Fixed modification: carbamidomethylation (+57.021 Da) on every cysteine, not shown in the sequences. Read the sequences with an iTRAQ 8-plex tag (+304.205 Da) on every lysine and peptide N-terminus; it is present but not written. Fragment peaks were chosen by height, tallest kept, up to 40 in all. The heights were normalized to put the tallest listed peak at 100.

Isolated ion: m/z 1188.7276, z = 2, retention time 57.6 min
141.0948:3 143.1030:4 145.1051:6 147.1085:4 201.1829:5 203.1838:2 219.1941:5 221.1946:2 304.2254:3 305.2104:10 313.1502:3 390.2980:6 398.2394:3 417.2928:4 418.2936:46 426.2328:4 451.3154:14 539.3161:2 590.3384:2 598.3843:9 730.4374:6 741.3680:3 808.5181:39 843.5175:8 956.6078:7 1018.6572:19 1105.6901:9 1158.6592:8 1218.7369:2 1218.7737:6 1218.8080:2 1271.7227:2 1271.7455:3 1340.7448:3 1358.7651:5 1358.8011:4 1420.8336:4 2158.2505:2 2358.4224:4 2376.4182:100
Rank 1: LPTNILSDLSPIPLFK [0.99]
Modified residues: only the fixed ones
Chemical formula: C98[13C]14H186N24[15N]2O29
Theoretical neutral mass: 2375.4289 Da
Order taken from the database: P2-N4, S7-D8, P11-I12, P13-L14
Peak identities: cleaved tag 305.2104, int PTN 313.1502, a1+ 390.2980, b1+ 418.2936, int PTNI 426.2328, y1+ 451.3154, int PTNIL 539.3161, y2+ 598.3843, b4+ 730.4374, y4+ 808.5181, b5+ 843.5175, b6+ 956.6078, y6+ 1018.6572, y7+ 1105.6901, b8+ 1158.6592, y8+ 1218.7737, b9+ 1271.7455, y10+ 1420.8336, prec+ 2376.4182

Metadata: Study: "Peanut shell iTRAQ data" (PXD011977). Sample from Arachis hypogaea. Recorded for this sample: run type: fraction series; material: shell; extract: high-pH reversed-phase peptide fraction; itraq channels: mixed treatment conditions. The enzyme used for digestion was trypsin. The peptides were measured on TripleTOF 5600.